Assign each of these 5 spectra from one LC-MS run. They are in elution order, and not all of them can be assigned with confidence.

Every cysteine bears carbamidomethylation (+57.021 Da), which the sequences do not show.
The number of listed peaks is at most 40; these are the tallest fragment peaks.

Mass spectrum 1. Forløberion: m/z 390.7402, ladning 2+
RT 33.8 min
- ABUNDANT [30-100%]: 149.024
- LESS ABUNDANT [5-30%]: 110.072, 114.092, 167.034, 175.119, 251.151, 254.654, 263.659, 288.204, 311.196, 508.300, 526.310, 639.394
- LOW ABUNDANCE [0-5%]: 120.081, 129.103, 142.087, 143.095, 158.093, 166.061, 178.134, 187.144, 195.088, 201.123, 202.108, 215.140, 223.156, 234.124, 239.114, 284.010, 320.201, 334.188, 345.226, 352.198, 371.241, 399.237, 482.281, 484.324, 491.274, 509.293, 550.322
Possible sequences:
1) (+42.01)-VLHTIR - 45%
2) (+42.01)-VLHTLR - 45%
The sequence fits with Ile and with Leu.
Measured neutral mass: 779.466 Da
Interpreted peaks (top candidate):
Imm-H 110.072
a1 114.092
b1 142.087
y1-NH3 158.093
y1 175.119
TI-CO internal 187.144
TI internal 215.140
LH-CO internal 223.156
HT internal 239.114
LH internal 251.151
y4-H2O++ 254.654
y4++ 263.659
y2 288.204
y5-H2O++ 311.196
y5++ 320.201
LHT-H2O internal 334.188
LHT internal 352.198
y3-H2O 371.241
y4-H2O 508.300
y4 526.310
y5 639.394

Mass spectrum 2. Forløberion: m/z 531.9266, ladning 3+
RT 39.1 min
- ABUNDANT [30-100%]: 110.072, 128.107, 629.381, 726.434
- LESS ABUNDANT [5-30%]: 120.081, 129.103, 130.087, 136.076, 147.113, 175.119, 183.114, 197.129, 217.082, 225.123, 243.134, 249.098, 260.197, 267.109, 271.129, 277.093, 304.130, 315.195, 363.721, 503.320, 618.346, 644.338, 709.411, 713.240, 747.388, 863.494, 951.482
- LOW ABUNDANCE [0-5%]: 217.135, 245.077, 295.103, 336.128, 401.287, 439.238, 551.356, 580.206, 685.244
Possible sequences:
1) (+42.01)-LDEDSEHPPMILR - 99%
Molecular formula: C68H108N18O24S | Precursor mass error: +4.7 ppm | Intensity explained: 59% | Measured neutral mass: 1592.758 Da | Residues whose order the peaks leave open: L1-D2, E3-E6, P9-M10
Interpreted peaks:
Imm-H 110.072
a1 128.107
y1 175.119
SE internal 217.082
a2 243.134
DE internal 245.077
EH-H2O internal 249.098
EH internal 267.109
b2 271.129
y5++ 315.195
y6++ 363.721
y3 401.287
PPMI internal 439.238
y5 629.381
y6-NH3 709.411
y6 726.434
y7 863.494

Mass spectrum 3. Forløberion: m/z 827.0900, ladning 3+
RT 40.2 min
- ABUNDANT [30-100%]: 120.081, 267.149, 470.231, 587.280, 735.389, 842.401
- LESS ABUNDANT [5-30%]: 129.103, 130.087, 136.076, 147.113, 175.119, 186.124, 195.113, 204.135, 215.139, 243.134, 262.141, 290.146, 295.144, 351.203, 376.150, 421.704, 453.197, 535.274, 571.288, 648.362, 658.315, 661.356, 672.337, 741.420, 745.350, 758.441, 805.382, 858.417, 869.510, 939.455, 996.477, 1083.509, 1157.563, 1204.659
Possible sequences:
1) (+42.01)-LETVKEKPPEEPTTWTGYFGK - 90%
Molecular formula: C115H171N25O36 | Precursor mass error: +6.6 ppm | Intensity explained: 40% | Measured neutral mass: 2478.248 Da | Residues whose order the peaks leave open: L1-K7, P8-E11, P12-T14, G17-Y18
Interpreted peaks:
Imm-F 120.081
y1-H2O 129.103
y1-NH3 130.087
Imm-Y 136.076
y1 147.113
y2-H2O 186.124
y2 204.135
y3 351.203
PPEE internal 453.197
y5 571.288
PTTWT internal 587.280
y6 672.337
y14++ 805.382
y7 858.417
y10 1157.563

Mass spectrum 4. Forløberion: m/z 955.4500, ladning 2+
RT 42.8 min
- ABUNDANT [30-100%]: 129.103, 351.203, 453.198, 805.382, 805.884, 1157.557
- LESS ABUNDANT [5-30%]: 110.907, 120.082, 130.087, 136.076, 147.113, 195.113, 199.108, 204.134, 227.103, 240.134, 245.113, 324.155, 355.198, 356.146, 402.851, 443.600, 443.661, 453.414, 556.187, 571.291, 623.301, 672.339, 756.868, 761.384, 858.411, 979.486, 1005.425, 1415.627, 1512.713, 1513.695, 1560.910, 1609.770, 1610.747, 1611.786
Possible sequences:
1) (+43.01)-EKPPEEPTTWTGYFGK - 99%
Molecular formula: C88H124N20O28 | Precursor mass error: -2.1 ppm | Intensity explained: 76% | Measured neutral mass: 1908.885 Da | Residues whose order the peaks leave open: E1-K2, P7-T9, G12-Y13
Interpreted peaks:
Imm-F 120.082
y1-H2O 129.103
y1-NH3 130.087
Imm-Y 136.076
y1 147.113
PP internal 195.113
PT internal 199.108
y2 204.134
PE internal 227.103
PPE internal 324.155
y3 351.203
PEE internal 356.146
PPEE internal 453.198
y5 571.291
y6 672.339
y13++ 756.868
y14++ 805.382
y14++ 13C 805.884
y7 858.411
y10 1157.557
y12 1415.627
y13 1512.713
y14 1609.770

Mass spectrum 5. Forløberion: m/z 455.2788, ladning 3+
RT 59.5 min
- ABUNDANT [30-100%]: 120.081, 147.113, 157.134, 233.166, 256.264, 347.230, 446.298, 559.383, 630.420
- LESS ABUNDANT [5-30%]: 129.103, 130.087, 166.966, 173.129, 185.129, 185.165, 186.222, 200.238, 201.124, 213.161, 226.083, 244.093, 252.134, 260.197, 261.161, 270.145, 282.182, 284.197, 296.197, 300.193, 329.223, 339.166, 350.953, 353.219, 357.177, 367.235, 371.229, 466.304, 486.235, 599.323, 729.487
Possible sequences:
1) LFSSSLVAIVSLK - 99%
Molecular formula: C64H110N14O18 | Precursor mass error: +1.7 ppm | Intensity explained: 73% | Measured neutral mass: 1362.815 Da | Residues whose order the peaks leave open: L1-F2, S3-L6
Interpreted peaks:
Imm-F 120.081
y1-H2O 129.103
y1-NH3 130.087
y1 147.113
AI-CO internal 157.134
SL-CO internal 173.129
AI internal 185.129
LV-CO internal 185.165
SL internal 201.124
LV internal 213.161
a2 233.166
y2 260.197
b2 261.161
SLV-H2O internal 282.182
LVA internal 284.197
SLV internal 300.193
y3-H2O 329.223
y3 347.230
SLVA internal 371.229
y4 446.298
y5 559.383
y6 630.420
y7 729.487

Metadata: Species of origin: Homo sapiens. The digestion used trypsin. Fragmentation method: HCD.